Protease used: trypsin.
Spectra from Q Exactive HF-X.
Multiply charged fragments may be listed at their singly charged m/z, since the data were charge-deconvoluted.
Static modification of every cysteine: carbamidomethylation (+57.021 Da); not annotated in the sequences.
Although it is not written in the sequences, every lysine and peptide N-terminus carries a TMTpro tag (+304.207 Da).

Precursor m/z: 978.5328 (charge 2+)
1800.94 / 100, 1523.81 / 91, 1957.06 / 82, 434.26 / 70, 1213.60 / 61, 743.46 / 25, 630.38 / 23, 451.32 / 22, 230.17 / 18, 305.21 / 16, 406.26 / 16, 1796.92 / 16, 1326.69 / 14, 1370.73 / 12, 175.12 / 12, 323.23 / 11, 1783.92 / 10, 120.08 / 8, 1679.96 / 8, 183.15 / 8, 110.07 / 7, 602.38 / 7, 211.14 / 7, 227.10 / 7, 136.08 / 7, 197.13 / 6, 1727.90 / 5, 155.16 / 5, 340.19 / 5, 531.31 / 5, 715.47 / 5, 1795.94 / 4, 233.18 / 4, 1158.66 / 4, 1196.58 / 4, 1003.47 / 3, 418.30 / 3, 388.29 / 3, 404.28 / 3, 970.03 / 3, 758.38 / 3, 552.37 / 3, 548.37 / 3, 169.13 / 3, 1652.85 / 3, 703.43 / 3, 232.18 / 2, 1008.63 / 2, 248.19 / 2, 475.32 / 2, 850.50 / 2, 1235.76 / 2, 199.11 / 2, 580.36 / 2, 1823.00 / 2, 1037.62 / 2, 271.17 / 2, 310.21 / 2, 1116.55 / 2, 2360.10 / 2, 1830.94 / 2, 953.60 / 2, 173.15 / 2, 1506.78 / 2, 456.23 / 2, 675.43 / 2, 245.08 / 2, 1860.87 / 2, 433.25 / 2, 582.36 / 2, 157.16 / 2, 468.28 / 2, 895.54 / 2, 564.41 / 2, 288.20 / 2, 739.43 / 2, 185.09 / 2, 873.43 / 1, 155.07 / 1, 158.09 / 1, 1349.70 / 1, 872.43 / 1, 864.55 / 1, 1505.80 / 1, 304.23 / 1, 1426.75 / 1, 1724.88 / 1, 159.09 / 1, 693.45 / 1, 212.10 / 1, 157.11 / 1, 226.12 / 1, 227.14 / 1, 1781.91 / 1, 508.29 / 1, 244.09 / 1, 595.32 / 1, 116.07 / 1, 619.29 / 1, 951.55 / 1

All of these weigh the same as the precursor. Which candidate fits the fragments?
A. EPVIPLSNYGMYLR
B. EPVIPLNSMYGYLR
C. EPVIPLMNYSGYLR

Answer: C (EPVIPLMNYSGYLR).

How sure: secure, 99%
Annotation:
  175.12 y1 +R
  288.20 y2 +L
  508.29 y4 +GY
  595.32 y5 +S
  758.38 y6 +Y
  872.43 y7 +N
  1003.47 y8 +M
  1116.55 y9 +L
  1213.60 y10 +P
  1326.69 y11 +I
  434.26 b1 +E
  531.31 b2 +P
  630.38 b3 +V
  743.46 b4 +I
  953.60 b6 +PL
  1505.80 b11
  157.11 y1-H2O
  158.09 y1-NH3
  271.17 y2-NH3
  433.25 y3-H2O
  1196.58 y10-NH3
  406.26 a1
  602.38 a3
  715.47 a4
  970.03 prec-NH3++
  310.21 int(PVI)
  456.23 int(PLMN)
  619.29 int(PLMNY)
  136.08 immonium Y
  305.21 whole tag
  873.43 y7 iso1